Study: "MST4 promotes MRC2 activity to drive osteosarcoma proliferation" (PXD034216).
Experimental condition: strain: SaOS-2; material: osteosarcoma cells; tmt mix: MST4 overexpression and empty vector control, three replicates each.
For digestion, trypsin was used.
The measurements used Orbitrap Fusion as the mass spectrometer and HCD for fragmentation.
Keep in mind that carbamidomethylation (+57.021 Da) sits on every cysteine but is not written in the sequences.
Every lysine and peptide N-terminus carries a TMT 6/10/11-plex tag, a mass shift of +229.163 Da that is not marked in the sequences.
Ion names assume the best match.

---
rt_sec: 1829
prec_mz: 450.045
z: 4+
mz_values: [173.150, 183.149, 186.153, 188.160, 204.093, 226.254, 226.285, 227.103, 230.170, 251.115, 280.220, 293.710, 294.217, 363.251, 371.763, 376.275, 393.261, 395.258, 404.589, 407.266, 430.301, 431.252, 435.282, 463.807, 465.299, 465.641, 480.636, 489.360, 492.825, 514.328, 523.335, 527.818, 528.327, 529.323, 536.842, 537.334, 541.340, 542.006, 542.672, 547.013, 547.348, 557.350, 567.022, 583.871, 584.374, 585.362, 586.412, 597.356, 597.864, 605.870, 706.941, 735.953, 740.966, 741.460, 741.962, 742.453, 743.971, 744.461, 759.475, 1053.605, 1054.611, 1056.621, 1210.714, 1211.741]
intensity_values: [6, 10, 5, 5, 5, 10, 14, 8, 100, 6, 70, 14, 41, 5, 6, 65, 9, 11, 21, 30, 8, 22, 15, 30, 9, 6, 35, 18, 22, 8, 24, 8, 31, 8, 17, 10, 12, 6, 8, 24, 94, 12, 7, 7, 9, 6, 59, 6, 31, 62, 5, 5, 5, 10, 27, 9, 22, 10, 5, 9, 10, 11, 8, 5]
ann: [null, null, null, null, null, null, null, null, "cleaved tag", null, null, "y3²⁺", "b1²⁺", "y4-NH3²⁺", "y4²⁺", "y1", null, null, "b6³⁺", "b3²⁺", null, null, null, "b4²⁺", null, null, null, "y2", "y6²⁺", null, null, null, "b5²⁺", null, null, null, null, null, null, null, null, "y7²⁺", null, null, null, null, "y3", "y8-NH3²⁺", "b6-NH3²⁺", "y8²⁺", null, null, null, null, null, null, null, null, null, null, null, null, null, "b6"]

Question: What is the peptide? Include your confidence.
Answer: KPELERPIK [0.99]